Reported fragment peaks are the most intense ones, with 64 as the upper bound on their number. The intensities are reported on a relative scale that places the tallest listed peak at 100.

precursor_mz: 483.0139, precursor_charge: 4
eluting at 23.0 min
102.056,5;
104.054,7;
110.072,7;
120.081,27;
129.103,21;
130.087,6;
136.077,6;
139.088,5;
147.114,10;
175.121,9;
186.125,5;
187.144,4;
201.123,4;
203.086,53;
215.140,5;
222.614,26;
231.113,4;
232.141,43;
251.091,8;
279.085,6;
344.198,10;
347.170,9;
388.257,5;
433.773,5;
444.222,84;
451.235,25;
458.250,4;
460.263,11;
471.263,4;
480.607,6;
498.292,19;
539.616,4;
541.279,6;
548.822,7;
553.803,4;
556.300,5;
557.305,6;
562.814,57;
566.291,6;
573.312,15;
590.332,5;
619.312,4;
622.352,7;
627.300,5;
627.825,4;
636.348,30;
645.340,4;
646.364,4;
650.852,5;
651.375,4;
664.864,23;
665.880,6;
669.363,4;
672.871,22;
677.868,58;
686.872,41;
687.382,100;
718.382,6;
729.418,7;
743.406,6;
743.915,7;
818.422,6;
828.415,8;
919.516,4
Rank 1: RVVRQNIEEFTLPDGR (prob. 99%)
Modified residues: none
Precursor error: +1.9 ppm
Explained intensity: 47%
Bonds covered: 9 of 15
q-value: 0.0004
Source protein: Adenosylhomocysteinase (ahcY, A0A1M6EJK1)
Location: 313-328
Observed mass: 1928.026 Da
Residues whose order the peaks leave open: R1-I7
Matched peaks: 444.222: y4; 677.868: b11-H2O(2+); 562.814: b9(2+); 232.141: y2; 686.872: b11(2+); 636.348: b10(2+); 120.081: b2-NH3(2+); 222.614: y4(2+); 498.292: b8(2+); 347.170: y3; 175.121: y1; 557.305: y5; 215.140: internal-TL; 102.056: imm E; 433.773: b7(2+); 458.250: b11(3+); 553.803: b9-H2O(2+); 187.144: internal-TL-CO

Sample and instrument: Origin (species): Desulfofundulus sp. TPOSR. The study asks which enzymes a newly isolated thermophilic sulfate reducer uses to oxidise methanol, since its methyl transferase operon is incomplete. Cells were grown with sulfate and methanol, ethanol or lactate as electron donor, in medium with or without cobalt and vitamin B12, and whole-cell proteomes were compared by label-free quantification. The sample: strain: TPOSR (DSM 110707); genome: GCF_011393055.1; material: cells; treatment: lactate (20 mM) as electron donor; time: mid-exponential phase. Proteins were cut into peptides with trypsin. The fragmentation method was HCD, and the measurements were made on Orbitrap Exploris 480.